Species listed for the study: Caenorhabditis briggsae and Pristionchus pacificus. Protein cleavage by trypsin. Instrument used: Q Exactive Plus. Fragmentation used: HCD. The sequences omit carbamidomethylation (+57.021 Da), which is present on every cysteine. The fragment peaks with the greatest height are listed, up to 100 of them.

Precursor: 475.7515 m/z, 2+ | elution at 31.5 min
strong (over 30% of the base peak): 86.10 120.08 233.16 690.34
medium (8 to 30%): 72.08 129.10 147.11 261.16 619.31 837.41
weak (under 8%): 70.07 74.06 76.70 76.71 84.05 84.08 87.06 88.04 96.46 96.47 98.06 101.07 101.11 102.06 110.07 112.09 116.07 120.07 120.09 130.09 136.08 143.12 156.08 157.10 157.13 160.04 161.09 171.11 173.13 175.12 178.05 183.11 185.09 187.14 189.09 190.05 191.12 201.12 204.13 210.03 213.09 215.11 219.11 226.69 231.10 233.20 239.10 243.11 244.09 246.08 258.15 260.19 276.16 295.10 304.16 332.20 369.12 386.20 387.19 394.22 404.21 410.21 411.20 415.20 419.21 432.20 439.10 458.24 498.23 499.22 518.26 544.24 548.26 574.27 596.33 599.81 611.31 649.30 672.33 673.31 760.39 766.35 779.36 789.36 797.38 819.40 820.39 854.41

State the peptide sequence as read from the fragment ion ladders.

The precursor ion at m/z 475.7515 carries charge 2+, so its neutral mass is 949.488 Da.

y ions: C-terminus first, starting mass water plus a proton (19.018):
y1 147.11: +128.09 = K
y2 276.16: +129.05 = E
y3 404.21: +128.05 = Q
y4 518.26: +114.05 = N
y5 619.31: +101.05 = T
y6 690.34: +71.03 = A
y7 837.41: +147.07 = F
Between the last y ion and the whole peptide (MH+): 113.09 = L/I

Beginning at a proton (1.007), read the b ions from the N-terminus:
b2 261.16: +260.15 = possibly F + L/I (order not shown)
b3 332.20: +71.04 = A

Spectrum assigned to LFATNQEK (calc. 949.487 Da). Telling L from I takes more than these masses.

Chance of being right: 99%
Marked peaks: T immonium = 74.06, E-H2O immonium = 84.05, K-NH3 immonium = 84.08, L/I immonium = 86.10, N immonium = 87.06, Q immonium = 101.07, K immonium = 101.11, E immonium = 102.06, F immonium = 120.08, y1-H2O = 129.10, y1-NH3 = 130.09, y1 = 147.11, internal FA-CO = 191.12, internal NQ-CO = 215.11, internal FA = 219.11, a2 = 233.16, internal NQ = 243.11, y2-H2O = 258.15, b2 = 261.16, y2 = 276.16, b3 = 332.20, y3-NH3 = 387.19, y3 = 404.21, y7-H2O++ = 410.21, internal ATNQ = 415.20, y7++ = 419.21, y4 = 518.26, y5 = 619.31, y6-H2O = 672.33, y6-NH3 = 673.31, y6 = 690.34, y7-H2O = 819.40, y7-NH3 = 820.39, y7 = 837.41